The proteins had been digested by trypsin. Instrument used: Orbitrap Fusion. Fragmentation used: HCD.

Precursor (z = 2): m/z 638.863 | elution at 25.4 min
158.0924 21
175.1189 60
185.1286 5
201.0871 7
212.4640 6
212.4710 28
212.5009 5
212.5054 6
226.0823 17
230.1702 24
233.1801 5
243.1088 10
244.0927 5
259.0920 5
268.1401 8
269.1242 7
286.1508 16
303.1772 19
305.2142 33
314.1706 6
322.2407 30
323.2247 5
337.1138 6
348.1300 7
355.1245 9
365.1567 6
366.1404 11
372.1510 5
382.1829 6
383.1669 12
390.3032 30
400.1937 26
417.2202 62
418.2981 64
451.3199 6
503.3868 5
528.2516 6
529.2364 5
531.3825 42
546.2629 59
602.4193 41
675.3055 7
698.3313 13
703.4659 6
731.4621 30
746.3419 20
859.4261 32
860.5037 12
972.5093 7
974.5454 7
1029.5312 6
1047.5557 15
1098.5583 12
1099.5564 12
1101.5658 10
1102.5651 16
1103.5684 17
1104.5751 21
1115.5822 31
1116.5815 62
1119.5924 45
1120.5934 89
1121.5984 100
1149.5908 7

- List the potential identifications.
  [TMTpro]-LLAEENQR (99%)

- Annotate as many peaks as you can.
  158.09 = y1-NH3, 175.12 = y1, 185.13 = internal-LA, 201.09 = internal-AE, 226.08 = internal-EN-H2O, 243.11 = internal-NQ, 244.09 = internal-EN, 259.09 = internal-EE, 286.15 = y2-NH3, 303.18 = y2, 305.21 = tag ion, 314.17 = internal-LAE, 372.15 = internal-ENQ, 390.30 = a1, 400.19 = y3-NH3, 417.22 = y3, 418.30 = b1, 503.39 = a2, 528.25 = y4-H2O, 529.24 = y4-NH3, 531.38 = b2, 546.26 = y4, 602.42 = b3, 675.31 = y5, 703.47 = a4, 731.46 = b4, 746.34 = y6, 859.43 = y7, 860.50 = b5, 974.55 = b6

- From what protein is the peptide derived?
  Plectin (Plec, P30427), residues 2726 to 2733 (shared; other genes: 1).

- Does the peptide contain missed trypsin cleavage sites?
  There are none.

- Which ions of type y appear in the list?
  y1, y2, y3, y4, y5, y6 and y7.